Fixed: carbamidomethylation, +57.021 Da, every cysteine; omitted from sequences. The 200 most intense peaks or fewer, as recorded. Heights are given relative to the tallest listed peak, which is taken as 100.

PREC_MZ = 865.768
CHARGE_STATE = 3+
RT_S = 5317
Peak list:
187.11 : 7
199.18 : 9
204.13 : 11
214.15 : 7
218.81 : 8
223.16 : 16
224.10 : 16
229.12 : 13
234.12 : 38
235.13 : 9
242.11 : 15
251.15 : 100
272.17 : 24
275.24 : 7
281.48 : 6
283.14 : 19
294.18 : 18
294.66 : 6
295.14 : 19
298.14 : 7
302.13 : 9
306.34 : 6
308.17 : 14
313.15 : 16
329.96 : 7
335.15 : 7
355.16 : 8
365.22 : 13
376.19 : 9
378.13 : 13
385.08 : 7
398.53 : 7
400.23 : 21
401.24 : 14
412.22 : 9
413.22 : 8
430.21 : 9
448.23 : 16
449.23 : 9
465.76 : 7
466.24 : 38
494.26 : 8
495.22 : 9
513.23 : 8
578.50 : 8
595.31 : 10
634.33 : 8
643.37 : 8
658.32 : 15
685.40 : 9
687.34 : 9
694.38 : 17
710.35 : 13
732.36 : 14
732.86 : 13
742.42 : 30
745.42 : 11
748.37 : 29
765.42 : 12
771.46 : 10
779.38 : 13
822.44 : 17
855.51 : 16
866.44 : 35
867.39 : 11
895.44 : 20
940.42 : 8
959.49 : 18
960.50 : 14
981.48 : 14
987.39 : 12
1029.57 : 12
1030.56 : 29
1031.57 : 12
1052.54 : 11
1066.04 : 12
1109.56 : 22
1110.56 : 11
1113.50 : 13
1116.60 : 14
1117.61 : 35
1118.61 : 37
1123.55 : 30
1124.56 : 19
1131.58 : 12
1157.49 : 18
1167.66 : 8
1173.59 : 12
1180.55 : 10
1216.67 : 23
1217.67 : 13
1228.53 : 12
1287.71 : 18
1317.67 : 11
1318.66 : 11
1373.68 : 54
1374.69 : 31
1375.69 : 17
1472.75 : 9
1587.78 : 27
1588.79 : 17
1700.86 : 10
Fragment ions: 294.18 y2; 365.22 y3; 494.26 y4; 595.31 y5; 694.38 y6; 822.44 y7; 959.49 y8; 1131.58 y10; 1373.68 y14; 687.34 y14^2; 1472.75 y15; 1587.78 y16; 1700.86 y17; 981.48 y19^2; 251.15 b2; 308.17 b3; 466.24 b5; 634.33 b7; 748.37 b8; 895.44 b9; 448.23 b9^2; 1123.55 b11; 1318.66 b14-18; 223.16 a2; 283.14 internal PAN; 302.13 internal TEA; 313.15 internal GGTP; 376.19 internal FLD; 430.21 internal PANF; 658.32 internal PANFLD; 960.50 y8 13C; 1124.56 b11 13C; 1374.69 y14 13C; 1375.69 y14 13C2; 1588.79 y16 13C
Best hit: LHGGTPANFLDVGGGATAHQVTEAFK
Estimated probability: 0.99
Mods: none
Elemental formula: C115H175N33O36
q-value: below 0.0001

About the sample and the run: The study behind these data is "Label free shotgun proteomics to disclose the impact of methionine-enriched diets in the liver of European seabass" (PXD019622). Biological source: Dicentrarchus labrax. Proteins were subjected to digestion with trypsin. Mass spectrometer: Q Exactive.